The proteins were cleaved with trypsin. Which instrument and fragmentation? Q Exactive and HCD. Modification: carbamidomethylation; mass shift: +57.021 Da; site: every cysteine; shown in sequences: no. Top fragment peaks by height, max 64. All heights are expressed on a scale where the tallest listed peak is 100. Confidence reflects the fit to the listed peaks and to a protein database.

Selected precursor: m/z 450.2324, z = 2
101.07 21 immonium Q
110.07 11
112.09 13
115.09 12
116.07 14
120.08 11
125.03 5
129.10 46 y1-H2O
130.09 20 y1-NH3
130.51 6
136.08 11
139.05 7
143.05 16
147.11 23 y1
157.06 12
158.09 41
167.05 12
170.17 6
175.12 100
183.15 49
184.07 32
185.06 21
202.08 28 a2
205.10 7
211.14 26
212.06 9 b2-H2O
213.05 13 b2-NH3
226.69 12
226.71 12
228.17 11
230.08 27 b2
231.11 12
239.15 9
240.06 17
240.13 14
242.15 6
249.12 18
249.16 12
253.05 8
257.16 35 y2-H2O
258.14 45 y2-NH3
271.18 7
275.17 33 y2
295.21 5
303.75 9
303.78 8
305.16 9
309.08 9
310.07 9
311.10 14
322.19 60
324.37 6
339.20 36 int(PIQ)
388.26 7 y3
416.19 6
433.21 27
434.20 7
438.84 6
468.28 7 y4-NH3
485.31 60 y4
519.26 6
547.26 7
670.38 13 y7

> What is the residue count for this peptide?
Its length is 9 residues.

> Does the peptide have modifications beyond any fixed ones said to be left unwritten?
None.

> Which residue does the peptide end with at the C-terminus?
Lysine (K)

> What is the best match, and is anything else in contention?
* NDGGAPIQK (confidence 99%)

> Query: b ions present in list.
b2.

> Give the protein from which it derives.
Bent, isoform F (bt, D1YSG0), residues 2826 to 2834 (other genes whose proteins hold it: 1).